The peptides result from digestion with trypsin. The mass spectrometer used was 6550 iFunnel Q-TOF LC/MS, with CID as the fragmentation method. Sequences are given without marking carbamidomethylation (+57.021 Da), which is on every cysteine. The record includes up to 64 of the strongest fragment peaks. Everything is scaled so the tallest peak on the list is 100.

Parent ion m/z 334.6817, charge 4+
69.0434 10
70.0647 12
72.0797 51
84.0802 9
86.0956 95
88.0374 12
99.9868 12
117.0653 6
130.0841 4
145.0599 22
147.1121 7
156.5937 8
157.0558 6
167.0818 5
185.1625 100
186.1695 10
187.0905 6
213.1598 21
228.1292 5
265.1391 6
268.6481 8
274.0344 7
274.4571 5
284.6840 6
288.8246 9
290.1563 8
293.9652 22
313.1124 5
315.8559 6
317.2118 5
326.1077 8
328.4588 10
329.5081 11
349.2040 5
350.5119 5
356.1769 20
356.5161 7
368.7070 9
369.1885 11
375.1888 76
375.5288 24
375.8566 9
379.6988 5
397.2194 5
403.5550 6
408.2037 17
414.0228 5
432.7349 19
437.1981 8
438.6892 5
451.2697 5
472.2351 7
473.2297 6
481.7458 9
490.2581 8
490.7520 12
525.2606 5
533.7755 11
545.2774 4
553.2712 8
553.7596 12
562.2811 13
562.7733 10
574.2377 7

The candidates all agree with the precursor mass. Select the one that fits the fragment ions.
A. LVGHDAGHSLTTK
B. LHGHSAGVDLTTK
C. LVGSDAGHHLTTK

Candidate C.

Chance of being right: 0.99
Annotation:
Imm-V 72.0797
Imm-K-NH3 84.0802
Imm-L/I 86.0956
internal-GS-CO 117.0653
y(1)-NH3 130.0841
internal-GS 145.0599
y(1) 147.1121
a(2) 185.1625
b(2) 213.1598
y(8)+++ 288.8246
y(3) 349.2040
y(10)+++ 356.1769
y(6)++ 368.7070
b(8)++ 369.1885
y(11)+++ 375.1888
y(7)++ 397.2194
y(12)+++ 408.2037
y(8)++ 432.7349
b(5) 472.2351
y(9)-NH3++ 481.7458
y(9)++ 490.2581
b(6)-H2O 525.2606
y(10)++ 533.7755
y(11)-H2O++ 553.2712
y(11)-NH3++ 553.7596
y(11)++ 562.2811